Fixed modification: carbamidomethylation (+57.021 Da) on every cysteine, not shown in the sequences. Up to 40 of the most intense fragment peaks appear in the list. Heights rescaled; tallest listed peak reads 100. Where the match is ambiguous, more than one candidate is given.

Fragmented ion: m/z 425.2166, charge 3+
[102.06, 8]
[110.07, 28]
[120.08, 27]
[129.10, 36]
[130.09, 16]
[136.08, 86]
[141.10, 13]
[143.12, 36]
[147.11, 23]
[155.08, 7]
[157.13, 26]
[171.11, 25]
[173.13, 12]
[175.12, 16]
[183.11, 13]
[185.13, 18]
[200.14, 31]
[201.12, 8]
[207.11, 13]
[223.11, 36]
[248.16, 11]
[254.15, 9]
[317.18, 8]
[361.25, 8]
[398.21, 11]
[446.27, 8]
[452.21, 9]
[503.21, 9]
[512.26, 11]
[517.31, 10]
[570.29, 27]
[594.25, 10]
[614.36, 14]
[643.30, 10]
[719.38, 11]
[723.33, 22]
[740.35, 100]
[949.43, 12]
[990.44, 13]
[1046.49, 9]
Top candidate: VALSYPMNHNK (0.99)
PTMs: none; Calculated monoisotopic mass: 1272.6285 Da; Precursor error: -0.4 ppm; Matched intensity: 64%; Species: Schistosoma mansoni; Measured neutral mass: 1272.628 Da
Peak identities: 110.07 [Imm-H] | 129.10 [y(1)-H2O] | 130.09 [y(1)-NH3] | 136.08 [Imm-Y] | 143.12 [a(2)] | 147.11 [y(1)] | 157.13 [internal AL-CO] | 171.11 [b(2)] | 173.13 [internal LS-CO] | 183.11 [internal LS-H2O] | 185.13 [internal AL] | 201.12 [internal LS] | 398.21 [y(3)] | 452.21 [y(7)^2] | 512.26 [y(4)] | 594.25 [internal PMNHN] | 643.30 [y(5)] | 723.33 [y(6)-NH3] | 740.35 [y(6)] | 990.44 [y(8)]

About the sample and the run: The biological source of the sample is Schistosoma mansoni. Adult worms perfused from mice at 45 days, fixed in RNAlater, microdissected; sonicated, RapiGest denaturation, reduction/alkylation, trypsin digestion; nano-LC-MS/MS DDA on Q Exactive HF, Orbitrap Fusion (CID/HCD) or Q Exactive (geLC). Conditions of this sample: material: esophageal fragment; time: adult, 45 days after mouse infection. Cleavage enzyme: trypsin.